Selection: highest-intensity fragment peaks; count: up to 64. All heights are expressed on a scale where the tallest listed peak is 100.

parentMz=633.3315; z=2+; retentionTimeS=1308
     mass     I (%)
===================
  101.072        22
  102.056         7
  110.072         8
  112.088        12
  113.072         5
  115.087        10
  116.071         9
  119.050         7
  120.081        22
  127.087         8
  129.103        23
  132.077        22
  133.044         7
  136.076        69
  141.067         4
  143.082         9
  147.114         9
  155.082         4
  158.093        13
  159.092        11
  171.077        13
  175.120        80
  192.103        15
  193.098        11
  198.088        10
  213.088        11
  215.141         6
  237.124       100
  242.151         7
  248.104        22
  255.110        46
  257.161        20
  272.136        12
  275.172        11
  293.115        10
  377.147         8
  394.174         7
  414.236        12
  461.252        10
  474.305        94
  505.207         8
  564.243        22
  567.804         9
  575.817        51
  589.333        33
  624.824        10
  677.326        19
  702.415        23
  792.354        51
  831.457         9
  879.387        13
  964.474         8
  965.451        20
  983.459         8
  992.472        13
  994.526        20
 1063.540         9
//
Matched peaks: 175.120: y1 | 474.305: y4 | 589.333: y5 | 702.415: y6 | 831.457: y7 | 994.526: y8 | 575.817: y9 2+ | 272.136: b2 | 564.243: b4 | 677.326: b5 | 792.354: b6 | 879.387: b7 | 992.472: b8 | 158.093: y1-NH3 | 257.161: y2-NH3 | 255.110: b2-NH3 | 964.474: a8 | 293.115: int(YE) | 102.056: Imm-E | 112.088: Imm-R-NH3 | 136.076: Imm-Y
Candidate: DRYEIN[Deamidated]SLVR
ID confidence: secure
Formula: C54H88N16O19; Monoisotopic mass: 1264.6412 Da; Share of listed intensity explained: 56%; Cleavages seen: 9 of 9; Taxon: Homo sapiens; Observed mass: 1264.648 Da

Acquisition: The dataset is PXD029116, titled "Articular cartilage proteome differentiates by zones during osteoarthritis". Taxonomy: Homo sapiens. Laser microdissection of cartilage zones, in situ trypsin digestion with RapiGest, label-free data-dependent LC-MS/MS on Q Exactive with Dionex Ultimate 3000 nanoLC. Recorded for this sample: material: articular cartilage; extract: deep zone. The digesting enzyme was trypsin. The data come from Q Exactive.